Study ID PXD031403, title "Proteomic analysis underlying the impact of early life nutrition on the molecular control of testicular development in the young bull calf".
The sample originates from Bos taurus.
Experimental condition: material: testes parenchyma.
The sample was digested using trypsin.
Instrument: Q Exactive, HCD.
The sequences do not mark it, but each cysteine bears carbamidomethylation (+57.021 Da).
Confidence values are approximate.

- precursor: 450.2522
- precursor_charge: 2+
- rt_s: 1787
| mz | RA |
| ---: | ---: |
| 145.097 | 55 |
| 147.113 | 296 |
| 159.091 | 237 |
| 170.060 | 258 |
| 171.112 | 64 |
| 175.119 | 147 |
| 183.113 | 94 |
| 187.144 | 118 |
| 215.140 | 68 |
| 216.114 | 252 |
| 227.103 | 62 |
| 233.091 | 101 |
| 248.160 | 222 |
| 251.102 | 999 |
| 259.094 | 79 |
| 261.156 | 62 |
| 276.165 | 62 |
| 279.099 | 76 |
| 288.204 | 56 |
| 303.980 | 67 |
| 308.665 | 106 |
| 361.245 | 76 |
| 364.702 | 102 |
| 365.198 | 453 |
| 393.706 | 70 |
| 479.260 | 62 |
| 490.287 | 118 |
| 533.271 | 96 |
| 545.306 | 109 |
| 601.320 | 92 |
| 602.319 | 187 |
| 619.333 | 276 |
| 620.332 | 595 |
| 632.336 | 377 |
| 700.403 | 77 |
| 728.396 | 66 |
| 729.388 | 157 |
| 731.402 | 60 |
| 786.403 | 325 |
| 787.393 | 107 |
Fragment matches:
175.119	y1 +R
288.204	y2 +I
545.306	y4 +EQ
632.336	y5 +S
729.388	y6 +P
365.198	y6^2
786.403	y7 +G
393.706	y7^2
171.112	b2 +LG
Potential peptides: {"LGPSEQIR": 0.99}
Modified residues: none; Matched intensity: 26%; Bond coverage: 6 of 7; From protein: Arf-GAP with coiled-coil, ANK repeat and PH domain-containing protein (ACAP2, A0AAA9TC46); Residues: 551-558